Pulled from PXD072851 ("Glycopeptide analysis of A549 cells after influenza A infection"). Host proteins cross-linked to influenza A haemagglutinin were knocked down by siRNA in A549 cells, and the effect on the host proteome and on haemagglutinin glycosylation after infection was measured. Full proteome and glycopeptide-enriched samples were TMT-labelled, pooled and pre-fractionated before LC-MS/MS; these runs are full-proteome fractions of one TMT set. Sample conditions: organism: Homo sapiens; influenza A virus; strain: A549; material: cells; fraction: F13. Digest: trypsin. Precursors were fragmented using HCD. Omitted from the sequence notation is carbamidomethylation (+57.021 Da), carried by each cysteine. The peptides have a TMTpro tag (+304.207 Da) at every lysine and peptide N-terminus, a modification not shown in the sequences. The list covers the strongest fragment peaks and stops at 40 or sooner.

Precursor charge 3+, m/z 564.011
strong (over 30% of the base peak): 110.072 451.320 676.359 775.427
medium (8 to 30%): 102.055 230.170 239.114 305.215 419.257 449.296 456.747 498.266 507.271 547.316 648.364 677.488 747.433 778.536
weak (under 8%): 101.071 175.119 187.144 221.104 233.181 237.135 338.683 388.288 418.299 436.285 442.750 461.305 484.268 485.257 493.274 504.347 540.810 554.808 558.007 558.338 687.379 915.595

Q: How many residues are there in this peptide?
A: 9 residues long.

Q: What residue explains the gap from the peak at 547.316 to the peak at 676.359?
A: The interval measures 129.043 and matches glutamate (E), residue mass 129.043.

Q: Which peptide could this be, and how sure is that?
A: NQEVHTLIK - near certain, 99%

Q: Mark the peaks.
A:
m/z 101.07: Q immonium
m/z 102.06: E immonium
m/z 110.07: H immonium
m/z 221.10: internal HT-H2O
m/z 237.14: internal VH
m/z 239.11: internal HT
m/z 305.22: cleaved tag
m/z 419.26: b1
m/z 449.30: y5-H2O^2+
m/z 451.32: y1
m/z 456.75: b5^2+
m/z 498.27: b6-H2O^2+
m/z 507.27: b6^2+
m/z 547.32: b2
m/z 554.81: b7-H2O^2+
m/z 558.01: precursor-H2O^3+
m/z 558.34: precursor-NH3^3+
m/z 648.36: a3
m/z 676.36: b3
m/z 677.49: y3
m/z 747.43: a4
m/z 775.43: b4
m/z 778.54: y4
m/z 915.60: y5

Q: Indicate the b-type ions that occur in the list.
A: b1, b2, b3, b4, b5 and b6.